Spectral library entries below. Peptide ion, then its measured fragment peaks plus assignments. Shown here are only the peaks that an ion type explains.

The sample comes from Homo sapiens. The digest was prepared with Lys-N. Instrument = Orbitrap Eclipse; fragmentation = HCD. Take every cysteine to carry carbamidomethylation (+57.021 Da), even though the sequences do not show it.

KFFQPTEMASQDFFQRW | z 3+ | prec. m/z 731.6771
120.081 (999) [imm F]
159.092 (318) [imm W]
361.197 (252) [y2]
459.193 (136) [int PTEM]
489.260 (355) [y3]
551.306 (201) [b4]
630.333 (126) [b5-H2O]
636.322 (552) [y4]
783.397 (627) [y5]
878.437 (703) [b7]
898.421 (873) [y6]
1009.481 (544) [b8]
1026.492 (334) [y7]
1080.515 (270) [b9]
1113.511 (443) [y8]
1167.542 (179) [b10]
1410.631 (153) [b12]
Probability correct: 0.99

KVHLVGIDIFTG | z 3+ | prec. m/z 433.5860
120.081 (999) [imm F]
143.118 (45) [int GI-CO]
159.077 (88) [y2-H2O]
171.112 (27) [int GI]
177.086 (344) [y2]
251.151 (65) [int HL]
286.139 (94) [int GID]
306.145 (78) [y3-H2O]
348.200 (51) [b3-NH3]
365.229 (85) [b3]
385.207 (33) [int VGID]
431.759 (389) [b8^2+]
478.313 (93) [b4]
577.384 (97) [b5]
634.405 (46) [b6]
747.488 (38) [b7]
845.477 (32) [b8-NH3]
862.513 (499) [b8]
975.601 (110) [b9]
Probability correct: 0.99

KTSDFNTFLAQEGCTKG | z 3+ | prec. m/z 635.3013
120.081 (999) [imm F]
186.122 (55) [y2-H2O]
204.134 (110) [y2]
230.149 (111) [b2]
305.179 (68) [y3]
381.163 (64) [y7-H2O^2+]
397.688 (90) [b7^2+]
414.200 (45) [b4-H2O]
451.183 (63) [int TSDF]
462.220 (48) [b8-H2O^2+]
522.231 (228) [y5]
579.275 (67) [b5]
651.273 (265) [y6]
676.302 (52) [b6-NH3]
693.322 (145) [b6]
761.327 (64) [y7-H2O]
762.309 (216) [y7-NH3]
776.360 (198) [b7-H2O]
779.335 (189) [y7]
794.366 (381) [b7]
850.368 (424) [y8]
923.429 (113) [b8-H2O]
941.438 (348) [b8]
963.445 (265) [y9]
1054.517 (133) [b9]
1125.555 (67) [b10]
Probability correct: 0.99